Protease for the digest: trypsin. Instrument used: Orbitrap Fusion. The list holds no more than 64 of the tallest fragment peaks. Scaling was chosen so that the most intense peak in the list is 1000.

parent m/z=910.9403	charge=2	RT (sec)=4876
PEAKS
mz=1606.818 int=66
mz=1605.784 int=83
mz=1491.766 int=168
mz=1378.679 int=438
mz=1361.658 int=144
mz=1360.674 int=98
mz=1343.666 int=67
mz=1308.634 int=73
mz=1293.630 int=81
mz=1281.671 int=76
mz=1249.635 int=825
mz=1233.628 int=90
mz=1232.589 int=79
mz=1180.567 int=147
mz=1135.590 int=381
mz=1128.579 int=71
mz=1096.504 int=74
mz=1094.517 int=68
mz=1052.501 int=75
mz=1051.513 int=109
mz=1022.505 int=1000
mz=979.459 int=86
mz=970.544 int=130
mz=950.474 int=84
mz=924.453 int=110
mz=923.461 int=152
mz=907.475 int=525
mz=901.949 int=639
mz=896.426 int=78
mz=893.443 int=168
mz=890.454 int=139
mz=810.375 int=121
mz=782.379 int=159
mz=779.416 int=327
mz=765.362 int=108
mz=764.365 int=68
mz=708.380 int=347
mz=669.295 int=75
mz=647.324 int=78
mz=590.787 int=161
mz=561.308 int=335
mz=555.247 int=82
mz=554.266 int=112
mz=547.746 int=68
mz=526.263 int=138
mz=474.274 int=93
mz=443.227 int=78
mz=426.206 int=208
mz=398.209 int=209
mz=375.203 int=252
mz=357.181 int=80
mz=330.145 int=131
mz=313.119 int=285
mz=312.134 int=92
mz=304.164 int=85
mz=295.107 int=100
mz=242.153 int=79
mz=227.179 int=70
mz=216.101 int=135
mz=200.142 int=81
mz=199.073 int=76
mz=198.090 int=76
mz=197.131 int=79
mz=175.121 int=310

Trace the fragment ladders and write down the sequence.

A precursor at m/z 910.9403 with charge 2+ means a neutral mass of 1819.866 Da.

y ladder (C-terminus first), start = water + proton (19.018):
y1 175.121: +156.103 = R
y2 304.164: +129.043 = E
y3 375.203: +71.039 = A
y4 474.274: +99.071 = V
y5 561.308: +87.034 = S
y6 708.380: +147.072 = F
y7 779.416: +71.036 = A
y8 907.475: +128.059 = Q
y9 1022.505: +115.030 = D
y10 1135.590: +113.085 = L/I
y11 1249.635: +114.045 = N
y12 1378.679: +129.044 = E
y13 1491.766: +113.087 = L/I
Intact peptide (MH+) less the final y ion: 329.11 = a gap of unknown composition

For the b series, read from the N-terminus and start from a proton (1.007):
b2 216.101: +215.094 = possibly N + T, or Q + S
b3 330.145: +114.044 = N
b4 443.227: +113.082 = L/I

That gives (215.094 Da)NLENLDQAFSVAER; these steps do not settle the rest. L = Leu or Ile.

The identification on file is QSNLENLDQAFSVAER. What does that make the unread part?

215.094 = QS (calculated 215.091)
Whole peptide: calculated 1819.870 Da, measured 1819.866.

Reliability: 99%
Matched peaks: y1 at 175.121 | y2 at 304.164 | y3 at 375.203 | y4 at 474.274 | y5 at 561.308 | y6 at 708.380 | y7 at 779.416 | y8 at 907.475 | y9 at 1022.505 | y10 at 1135.590 | y11 at 1249.635 | y12 at 1378.679 | y13 at 1491.766 | b2 at 216.101 | b3 at 330.145 | b4 at 443.227 | y8-NH3 at 890.454 | y12-H2O at 1360.674 | y12-NH3 at 1361.658 | b2-H2O at 198.090 | b2-NH3 at 199.073 | b3-H2O at 312.134 | b3-NH3 at 313.119 | b4-NH3 at 426.206 | b5-H2O at 554.266 | b5-NH3 at 555.247 | b6-NH3 at 669.295 | b7-NH3 at 782.379 | b8-H2O at 896.426 | b10-NH3 at 1096.504 | p-H2O++ at 901.949 | int(NLE) at 357.181